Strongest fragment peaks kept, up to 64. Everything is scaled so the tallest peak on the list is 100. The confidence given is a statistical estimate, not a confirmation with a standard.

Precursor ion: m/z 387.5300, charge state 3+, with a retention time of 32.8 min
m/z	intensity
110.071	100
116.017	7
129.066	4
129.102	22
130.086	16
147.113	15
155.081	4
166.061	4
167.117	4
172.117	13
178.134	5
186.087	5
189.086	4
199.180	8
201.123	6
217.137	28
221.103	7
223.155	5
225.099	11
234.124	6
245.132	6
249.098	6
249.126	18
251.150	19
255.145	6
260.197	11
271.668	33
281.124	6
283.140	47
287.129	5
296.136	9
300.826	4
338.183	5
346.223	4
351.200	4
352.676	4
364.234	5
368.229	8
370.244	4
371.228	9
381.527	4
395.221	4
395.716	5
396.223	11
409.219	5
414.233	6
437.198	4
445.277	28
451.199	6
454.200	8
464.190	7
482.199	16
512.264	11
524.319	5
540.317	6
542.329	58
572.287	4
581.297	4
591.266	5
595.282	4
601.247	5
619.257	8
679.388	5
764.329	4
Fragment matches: imm(H) (110.071); y1-H2O (129.102); y1-NH3 (130.086); y1 (147.113); internal PG (155.081); internal GQ (186.087); b2 (225.099); y2 (260.197); y5²⁺ (271.668); internal PGQ (283.140); y3-H2O (370.244); y3-NH3 (371.228); parent-H2O³⁺ (381.527); y7-NH3²⁺ (395.716); internal PGQL (396.223); y4 (445.277); b8²⁺ (451.199); b4-H2O (464.190); b4 (482.199); y9²⁺ (512.264); y5 (542.329); a5 (591.266); b5-H2O (601.247); b5 (619.257); y6 (679.388)
Suggested sequence: HSEQHPGQLK
Reliability: 99%
Formula: C49H77N17O16
Calculated monoisotopic mass: 1159.5734 Da
Mass error: -4.5 ppm
Matched intensity: 63%
Bonds covered: 7 of 9
Order taken from the database: E3-Q4, G7-Q8

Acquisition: Sample species: Homo sapiens. Fragmented by HCD.